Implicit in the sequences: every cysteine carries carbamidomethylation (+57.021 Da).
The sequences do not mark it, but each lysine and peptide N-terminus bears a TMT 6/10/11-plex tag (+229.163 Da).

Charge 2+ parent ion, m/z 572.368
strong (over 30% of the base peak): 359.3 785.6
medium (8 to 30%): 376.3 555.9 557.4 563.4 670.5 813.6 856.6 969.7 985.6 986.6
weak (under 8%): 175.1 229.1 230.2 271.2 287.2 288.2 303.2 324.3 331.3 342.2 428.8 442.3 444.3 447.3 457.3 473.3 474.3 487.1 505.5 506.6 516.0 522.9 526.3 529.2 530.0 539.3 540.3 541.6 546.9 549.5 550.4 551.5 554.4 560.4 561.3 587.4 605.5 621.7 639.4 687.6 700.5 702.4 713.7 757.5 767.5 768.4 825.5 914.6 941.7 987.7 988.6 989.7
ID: TLILDALR
Est. probability: 99%
PTMs: only the fixed ones | Theoretical neutral mass: 1142.7226 Da | Intensity explained: 67% | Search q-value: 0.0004 | Protein: Transcription factor HES-4 (HES4, Q9HCC6) | Protein positions: 59-66 | Protein's organism: Homo sapiens | Measured neutral mass: 1142.721 Da
Fragment matches: 175.1 y1, 271.2 y2-NH3, 331.3 b1, 342.2 y3-NH3, 359.3 y3, 444.3 b2, 457.3 y4-NH3, 474.3 y4, 539.3 b3-H2O, 557.4 b3, 563.4 prec-H2O 2+, 587.4 y5, 670.5 b4, 700.5 y6, 785.6 b5, 813.6 y7, 856.6 b6, 969.7 b7

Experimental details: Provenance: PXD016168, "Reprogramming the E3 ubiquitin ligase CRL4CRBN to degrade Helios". The sample material stems from Homo sapiens. Recorded for this sample: run type: fraction series; strain: Jurkat; material: cells; health: T-cell acute lymphoblastic leukemia cell line; time: 4 hours; tmt channels: vehicle (DMSO) x3, ALV1 1 µM, ALV2 1 µM; fraction: 15. The digest was prepared with trypsin. Instrument and fragmentation method: Orbitrap Fusion Lumos, CID. Fragment masses are of low resolution, good to about 0.5 m/z.